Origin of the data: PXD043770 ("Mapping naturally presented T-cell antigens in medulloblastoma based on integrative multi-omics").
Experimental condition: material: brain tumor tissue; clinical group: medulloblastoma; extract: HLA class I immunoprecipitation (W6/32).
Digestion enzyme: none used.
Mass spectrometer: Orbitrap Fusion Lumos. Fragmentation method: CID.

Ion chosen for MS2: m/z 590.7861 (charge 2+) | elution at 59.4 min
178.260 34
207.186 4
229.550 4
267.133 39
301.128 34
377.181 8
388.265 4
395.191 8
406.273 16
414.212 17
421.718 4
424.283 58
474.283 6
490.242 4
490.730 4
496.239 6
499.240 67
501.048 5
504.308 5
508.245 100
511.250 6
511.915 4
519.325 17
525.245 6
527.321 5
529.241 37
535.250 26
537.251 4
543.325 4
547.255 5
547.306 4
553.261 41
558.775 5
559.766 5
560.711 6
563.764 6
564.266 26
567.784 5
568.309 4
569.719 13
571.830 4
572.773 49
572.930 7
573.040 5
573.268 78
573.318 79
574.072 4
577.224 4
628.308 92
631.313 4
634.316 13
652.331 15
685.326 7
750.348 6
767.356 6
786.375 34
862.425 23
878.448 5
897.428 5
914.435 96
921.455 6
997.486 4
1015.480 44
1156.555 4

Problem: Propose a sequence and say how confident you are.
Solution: YHIDVGTQTF
Match probability: 0.99

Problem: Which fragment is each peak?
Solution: 508.25 b9 2+ | 914.44 b8 | 628.31 b5 | 499.24 b9-H2O 2+ | 1015.48 b9 | 553.26 y5 | 267.13 y2 | 529.24 b4 | 786.38 b7 | 301.13 b2 | 535.25 y5-H2O | 862.43 y8-H2O | 414.21 b3 | 652.33 y6 | 634.32 y6-H2O | 395.19 y3 | 377.18 y3-H2O | 685.33 b6 | 767.36 y7 | 496.24 y4